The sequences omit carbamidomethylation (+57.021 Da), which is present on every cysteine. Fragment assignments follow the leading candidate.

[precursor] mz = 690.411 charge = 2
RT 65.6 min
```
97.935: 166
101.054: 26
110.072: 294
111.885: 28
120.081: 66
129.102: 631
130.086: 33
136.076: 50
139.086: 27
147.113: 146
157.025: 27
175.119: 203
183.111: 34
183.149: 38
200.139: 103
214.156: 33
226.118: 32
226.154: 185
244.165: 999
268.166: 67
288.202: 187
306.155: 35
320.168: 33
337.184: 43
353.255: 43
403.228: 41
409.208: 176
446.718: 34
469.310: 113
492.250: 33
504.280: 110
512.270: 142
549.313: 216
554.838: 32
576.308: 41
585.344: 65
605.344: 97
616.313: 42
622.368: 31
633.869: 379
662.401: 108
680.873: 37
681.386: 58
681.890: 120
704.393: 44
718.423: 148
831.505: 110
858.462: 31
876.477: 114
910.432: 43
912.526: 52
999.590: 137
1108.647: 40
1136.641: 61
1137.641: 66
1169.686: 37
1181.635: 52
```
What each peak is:
ion	m/z
y_1 +K	147.113
y_2 +P	244.165
y_5 +PAH	549.313
y_6 +L	662.401
y_8 +HL	912.526
y_11 +GLS	1169.686
y_11^2	585.344
y_12^2 +P	633.869
b_3 +IPG	268.166
b_6 +LSH	605.344
b_7 +L	718.423
b_8 +L	831.505
b_10 +PA	999.590
b_11 +H	1136.641
y_1-H2O	129.102
y_1-NH3	130.086
y_2-H2O	226.154
a_2	183.149
prec-NH3^2	681.890
internal-PAH	306.155
Imm-H	110.072
b_11 13C	1137.641
Best hit: IPGLSHLLPAHPK
Reliability: very high, 99%
Modified residues: none | Chemical formula: C65H106N18O15 | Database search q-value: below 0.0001 | Measured neutral mass: 1378.807 Da

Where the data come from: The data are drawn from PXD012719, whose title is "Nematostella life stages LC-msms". Organism(s): Nematostella vectensis. The digestion used trypsin. MS instrument: Q Exactive | fragmentation: HCD.